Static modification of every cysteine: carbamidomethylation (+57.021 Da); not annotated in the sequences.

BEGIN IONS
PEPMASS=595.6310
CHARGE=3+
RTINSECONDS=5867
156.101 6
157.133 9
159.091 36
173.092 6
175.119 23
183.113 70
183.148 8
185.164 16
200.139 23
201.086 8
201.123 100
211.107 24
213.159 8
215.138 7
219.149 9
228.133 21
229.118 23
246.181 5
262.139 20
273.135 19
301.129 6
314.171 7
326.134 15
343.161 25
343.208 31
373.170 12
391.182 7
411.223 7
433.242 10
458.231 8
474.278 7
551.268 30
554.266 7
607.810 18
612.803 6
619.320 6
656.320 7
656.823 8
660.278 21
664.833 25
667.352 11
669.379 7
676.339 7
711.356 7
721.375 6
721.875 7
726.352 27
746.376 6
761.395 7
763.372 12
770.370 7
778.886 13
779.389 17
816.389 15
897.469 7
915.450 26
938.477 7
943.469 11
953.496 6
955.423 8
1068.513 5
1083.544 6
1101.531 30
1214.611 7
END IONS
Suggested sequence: EVDLNLWVRPGDEDK (prob. 0.99)
Monoisotopic mass: 1783.8741 Da
Error: -1.6 ppm
Intensity explained: 57%
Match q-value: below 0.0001
Source protein: Aminopeptidase N (pepN, Q5LPK7)
Position in protein: 201-215
Precursor neutral mass: 1783.871 Da
Stretches of unproven order: E1-V2, P10-D12, D14-K15
Fragment annotation:
201.12	a2
159.09	Imm-W
551.27	y9^2+
1101.53	y9
915.45	y8
664.83	y11^2+
343.16	int(DLN)
211.11	b2-18
229.12	b2
200.14	int(LN-28)
660.28	y6
228.13	int(LN)
262.14	y2
607.81	y10^2+
779.39	y13^2+ isotope
326.13	b3-18
816.39	y7
778.89	y13^2+
373.17	y3-18
656.82	y11-17^2+ isotope
458.23	y8^2+
391.18	y3
721.88	y12^2+ isotope
656.32	y11-17^2+
1214.61	y10
770.37	y13-17^2+
721.38	y12^2+

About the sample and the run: Species listed for the study: Alteromonas macleodii and Ruegeria pomeroyi DSS-3. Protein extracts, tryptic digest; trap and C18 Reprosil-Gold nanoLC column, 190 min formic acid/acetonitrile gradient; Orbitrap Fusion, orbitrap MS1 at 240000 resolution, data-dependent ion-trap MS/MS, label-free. Experimental condition: strain: DSS-3; material: cells; medium: acetate. Digestion: trypsin. Run on Orbitrap Fusion.